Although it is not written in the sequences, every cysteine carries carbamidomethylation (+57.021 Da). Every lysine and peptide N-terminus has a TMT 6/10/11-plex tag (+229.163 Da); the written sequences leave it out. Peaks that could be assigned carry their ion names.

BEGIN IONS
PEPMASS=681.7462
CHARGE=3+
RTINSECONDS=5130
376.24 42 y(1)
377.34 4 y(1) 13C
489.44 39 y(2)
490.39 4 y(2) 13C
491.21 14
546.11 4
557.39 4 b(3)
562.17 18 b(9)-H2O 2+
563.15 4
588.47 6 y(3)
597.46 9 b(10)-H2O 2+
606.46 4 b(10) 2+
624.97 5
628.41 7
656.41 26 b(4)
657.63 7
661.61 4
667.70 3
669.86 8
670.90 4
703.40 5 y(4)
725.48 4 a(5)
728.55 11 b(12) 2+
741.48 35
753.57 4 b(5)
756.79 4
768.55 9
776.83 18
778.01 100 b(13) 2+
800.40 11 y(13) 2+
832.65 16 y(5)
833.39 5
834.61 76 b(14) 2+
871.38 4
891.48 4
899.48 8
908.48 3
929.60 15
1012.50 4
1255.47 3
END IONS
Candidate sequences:
* LTIVPAQTSAEDVLK 99%
Calculated monoisotopic mass: 2042.2029 Da; Cleavages seen: 9 of 14; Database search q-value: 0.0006; From protein: Carbamoyl phosphate synthase small chain (carA, P0A6F2); Protein positions: 216-230; Taxon: Escherichia coli; Residues the ladder does not order: L1-T2, A6-A10

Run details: The sample originates from Escherichia coli. The sample: strain: DH5-alpha; material: cell lysate digest; medium: LB broth. Digestion was done with trypsin. Acquired on Orbitrap Fusion with CID. Fragments were measured at unit resolution, so match them within 0.5 m/z.